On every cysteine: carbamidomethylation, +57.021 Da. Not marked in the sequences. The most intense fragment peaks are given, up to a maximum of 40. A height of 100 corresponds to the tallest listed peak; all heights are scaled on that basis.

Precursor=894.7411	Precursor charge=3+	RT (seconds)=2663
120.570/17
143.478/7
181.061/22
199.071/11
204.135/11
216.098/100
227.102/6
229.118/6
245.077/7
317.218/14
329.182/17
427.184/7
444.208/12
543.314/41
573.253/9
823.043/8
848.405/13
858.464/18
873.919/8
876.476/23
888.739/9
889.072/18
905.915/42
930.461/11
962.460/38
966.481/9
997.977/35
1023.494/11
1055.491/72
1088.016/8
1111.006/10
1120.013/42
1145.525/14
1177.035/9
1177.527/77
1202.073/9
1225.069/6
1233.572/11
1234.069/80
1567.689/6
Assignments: 199.071 -> b2-NH3, 204.135 -> y2, 216.098 -> b2, 227.102 -> int. PE, 229.118 -> int. LD, 245.077 -> int. DE, 317.218 -> y3, 329.182 -> b3, 427.184 -> b4-NH3, 444.208 -> b4, 543.314 -> y5, 573.253 -> b5, 823.043 -> y21+++, 848.405 -> y14++, 873.919 -> y15-CH4SO++, 888.739 -> prec-H2O+++, 889.072 -> prec-NH3+++, 905.915 -> y15++, 930.461 -> y16-CH4SO++, 962.460 -> y16++, 997.977 -> y17++, 1023.494 -> y18-CH4SO++, 1055.491 -> y18++, 1088.016 -> y19-CH4SO++, 1111.006 -> y19-H2O++, 1120.013 -> y19++, 1145.525 -> y20-CH4SO++, 1177.527 -> y20++, 1202.073 -> y21-CH4SO++, 1225.069 -> y21-H2O++, 1234.069 -> y21++
Proposed sequence: SQLDEN(+0.98)AIDEQESYRNM(+15.99)VPEIGK
Confidence: 99%
Molecular formula: C111H176N30O45S
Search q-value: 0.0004
Protein: Condensin complex subunit dpy-26 (dpy-26, G5EGE9)
Protein positions: 554-576
Organism: Caenorhabditis elegans
Observed mass: 2681.201 Da

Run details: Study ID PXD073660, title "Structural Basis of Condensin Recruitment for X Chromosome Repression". Sample: Caenorhabditis elegans. Recorded for this sample: treatment: BS3 cross-linking; dose: 0.5 mM BS3; extract: in-gel trypsin digest of cross-linked bands. The digestion used trypsin. Analysis was carried out on Orbitrap Ascend.